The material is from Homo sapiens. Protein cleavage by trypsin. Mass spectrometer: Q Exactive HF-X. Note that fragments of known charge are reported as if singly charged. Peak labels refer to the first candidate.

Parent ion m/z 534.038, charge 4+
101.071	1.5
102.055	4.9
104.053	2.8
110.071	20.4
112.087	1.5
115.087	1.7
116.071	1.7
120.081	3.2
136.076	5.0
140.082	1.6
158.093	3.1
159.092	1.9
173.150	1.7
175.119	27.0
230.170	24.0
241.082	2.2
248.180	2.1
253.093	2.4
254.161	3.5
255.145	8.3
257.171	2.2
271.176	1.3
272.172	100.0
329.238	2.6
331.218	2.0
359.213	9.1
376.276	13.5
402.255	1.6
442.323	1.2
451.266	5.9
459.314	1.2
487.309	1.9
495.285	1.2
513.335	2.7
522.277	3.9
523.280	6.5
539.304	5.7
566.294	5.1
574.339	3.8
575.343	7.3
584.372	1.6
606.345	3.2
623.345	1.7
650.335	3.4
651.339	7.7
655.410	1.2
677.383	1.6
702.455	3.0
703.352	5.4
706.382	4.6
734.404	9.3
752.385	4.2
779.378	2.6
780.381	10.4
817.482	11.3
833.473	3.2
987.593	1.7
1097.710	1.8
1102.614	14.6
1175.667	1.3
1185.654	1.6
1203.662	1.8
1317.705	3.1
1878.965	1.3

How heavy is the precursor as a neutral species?
From (m/z − 1.00728) × 4 we get 2132.123 Da.

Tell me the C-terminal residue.
Arginine (R).

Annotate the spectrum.
y1 175.12, y3 451.27, y4 566.29, y5 703.35, b2 702.46, b3 817.48, b5 987.59, b6 1102.61, b7 1203.66, b8 1317.71, y1-NH3 158.09, y2-NH3 271.18, b7-H2O 1185.65, a7 1175.67, imm H 110.07, imm R-NH3 112.09, imm Y 136.08, whole tag 230.17

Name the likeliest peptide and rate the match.
1) (tmt)-K(tmt)DDLGDTNLHDYLR (99%)

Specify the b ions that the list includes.
b2, b3, b5, b6, b7 and b8.

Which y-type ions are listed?
y1, y3, y4 and y5.

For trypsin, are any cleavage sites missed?
Yes, 1; the enzyme did not cut after K1.

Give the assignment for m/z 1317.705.
m/z 1317.705 is identified as b8, representing the first 8 residues (KDDLGDTN), charge 1+.